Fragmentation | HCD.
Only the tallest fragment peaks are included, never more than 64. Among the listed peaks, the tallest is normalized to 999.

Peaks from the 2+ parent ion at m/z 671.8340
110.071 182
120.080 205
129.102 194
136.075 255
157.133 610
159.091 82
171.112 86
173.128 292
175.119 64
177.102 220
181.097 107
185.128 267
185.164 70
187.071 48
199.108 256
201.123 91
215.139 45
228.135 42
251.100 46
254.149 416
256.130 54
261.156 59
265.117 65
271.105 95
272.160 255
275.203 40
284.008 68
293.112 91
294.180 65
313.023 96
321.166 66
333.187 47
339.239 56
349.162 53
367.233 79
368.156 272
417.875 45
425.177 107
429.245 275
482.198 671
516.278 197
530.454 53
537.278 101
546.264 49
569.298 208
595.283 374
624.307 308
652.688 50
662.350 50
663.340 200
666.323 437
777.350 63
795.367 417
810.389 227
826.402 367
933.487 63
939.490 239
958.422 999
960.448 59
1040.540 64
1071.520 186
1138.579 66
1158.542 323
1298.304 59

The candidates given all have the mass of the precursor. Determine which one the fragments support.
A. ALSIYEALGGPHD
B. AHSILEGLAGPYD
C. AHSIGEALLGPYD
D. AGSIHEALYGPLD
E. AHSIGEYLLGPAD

A = ALSIYEALGGPHD.

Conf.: confident, 99%
Fragment matches: 958.422 [y9], 482.198 [y5], 157.133 [a2], 666.323 [y7], 795.367 [y8], 254.149 [b3-H2O], 595.283 [y6], 1158.542 [y11], 173.128 [internal LS-CO], 368.156 [y3], 185.128 [b2], 136.075 [imm. Y], 272.160 [b3], 1071.520 [y10], 110.071 [imm. H], 425.177 [y4], 271.105 [y2], 201.123 [internal LS], 293.112 [internal YE], 171.112 [internal LG], 367.233 [b4-H2O], 265.117 [internal YE-CO], 777.350 [y8-H2O], 349.162 [internal GGPH], 228.135 [internal LGG]